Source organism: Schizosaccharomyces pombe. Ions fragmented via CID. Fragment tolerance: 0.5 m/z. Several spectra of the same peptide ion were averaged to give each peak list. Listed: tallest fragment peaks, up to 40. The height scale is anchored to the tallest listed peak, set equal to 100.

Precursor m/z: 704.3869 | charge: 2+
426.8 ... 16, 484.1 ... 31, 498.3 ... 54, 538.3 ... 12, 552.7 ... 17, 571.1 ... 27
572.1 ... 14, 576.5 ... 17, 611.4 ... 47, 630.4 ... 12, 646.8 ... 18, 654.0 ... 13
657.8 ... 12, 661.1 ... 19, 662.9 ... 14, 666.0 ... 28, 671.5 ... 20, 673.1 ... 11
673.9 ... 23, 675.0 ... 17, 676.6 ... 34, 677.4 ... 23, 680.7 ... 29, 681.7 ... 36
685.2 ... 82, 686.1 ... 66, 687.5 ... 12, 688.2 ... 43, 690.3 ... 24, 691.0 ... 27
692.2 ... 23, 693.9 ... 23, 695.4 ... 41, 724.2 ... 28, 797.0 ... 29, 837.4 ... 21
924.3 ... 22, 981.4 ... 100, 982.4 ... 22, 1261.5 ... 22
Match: C[Pyro-carbamidomethyl]LGIGSLLIDHVK
Est. probability: 99%
Modified residues: cyclised carbamidomethylation on C1
From protein: Pre-mRNA-splicing factor cwf24 (cwf24, Q9P6R8)
Organism: Schizosaccharomyces pombe
Order taken from the database: C1-L2, G3-I4, D10-V12
Fragment ions:
426.8 ... 16 none, 484.1 ... 31 b5+, 498.3 ... 54 y4+, 538.3 ... 12 none, 552.7 ... 17 none, 571.1 ... 27 b6+
572.1 ... 14 none, 576.5 ... 17 y11++, 611.4 ... 47 y5+, 630.4 ... 12 none, 646.8 ... 18 none, 654.0 ... 13 none
657.8 ... 12 none, 661.1 ... 19 none, 662.9 ... 14 none, 666.0 ... 28 none, 671.5 ... 20 none, 673.1 ... 11 none
673.9 ... 23 none, 675.0 ... 17 none, 676.6 ... 34 none, 677.4 ... 23 none, 680.7 ... 29 none, 681.7 ... 36 none
685.2 ... 82 none, 686.1 ... 66 none, 687.5 ... 12 none, 688.2 ... 43 none, 690.3 ... 24 none, 691.0 ... 27 none
692.2 ... 23 none, 693.9 ... 23 none, 695.4 ... 41 p-H2O++, 724.2 ... 28 y6+, 797.0 ... 29 none, 837.4 ... 21 y7+
924.3 ... 22 y8+, 981.4 ... 100 y9+, 982.4 ... 22 y9+ isotope, 1261.5 ... 22 b12+